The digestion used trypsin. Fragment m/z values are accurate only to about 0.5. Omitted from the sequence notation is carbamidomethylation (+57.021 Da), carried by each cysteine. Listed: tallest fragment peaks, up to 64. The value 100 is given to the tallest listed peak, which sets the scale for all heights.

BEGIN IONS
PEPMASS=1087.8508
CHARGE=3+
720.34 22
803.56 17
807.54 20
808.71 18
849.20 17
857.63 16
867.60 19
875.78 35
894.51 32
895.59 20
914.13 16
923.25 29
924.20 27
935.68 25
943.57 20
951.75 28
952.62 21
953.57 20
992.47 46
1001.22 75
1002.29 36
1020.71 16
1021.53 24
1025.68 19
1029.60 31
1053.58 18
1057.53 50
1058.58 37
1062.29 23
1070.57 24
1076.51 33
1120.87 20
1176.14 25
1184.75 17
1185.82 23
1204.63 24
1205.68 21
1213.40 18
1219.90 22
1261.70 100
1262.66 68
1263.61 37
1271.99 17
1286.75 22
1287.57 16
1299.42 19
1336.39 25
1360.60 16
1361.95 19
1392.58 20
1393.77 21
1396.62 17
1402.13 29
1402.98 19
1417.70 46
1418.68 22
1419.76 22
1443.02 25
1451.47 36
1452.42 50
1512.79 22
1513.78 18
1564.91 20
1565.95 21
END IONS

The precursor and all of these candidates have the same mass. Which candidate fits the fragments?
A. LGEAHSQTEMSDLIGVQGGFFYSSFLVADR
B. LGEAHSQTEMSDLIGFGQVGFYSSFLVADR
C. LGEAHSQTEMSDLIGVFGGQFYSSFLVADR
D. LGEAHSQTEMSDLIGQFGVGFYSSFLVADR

Option: D; peptide: LGEAHSQTEMSDLIGQFGVGFYSSFLVADR. The b and y ion matches total 15 for A, 19 for B, 15 for C and 23 for D.

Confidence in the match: 0.99
Fragment assignments: 720.34 is y6; 807.54 is y7; 875.78 is y16^2; 894.51 is y8; 895.59 is y8 M+1; 914.13 is b17-H2O^2; 923.25 is b17^2 or y17-H2O^2; 951.75 is b18^2; 1001.22 is b19^2; 1029.60 is b20^2; 1057.53 is y9; 1058.58 is y9 M+1; 1184.75 is b22^2; 1204.63 is y10; 1205.68 is y10 M+1; 1219.90 is y22^2; 1261.70 is y11; 1262.66 is y11 M+1; 1360.60 is y12; 1417.70 is y13; 1418.68 is y13 M+1; 1451.47 is b27^2; 1512.79 is b14; 1513.78 is b14 M+1; 1564.91 is y14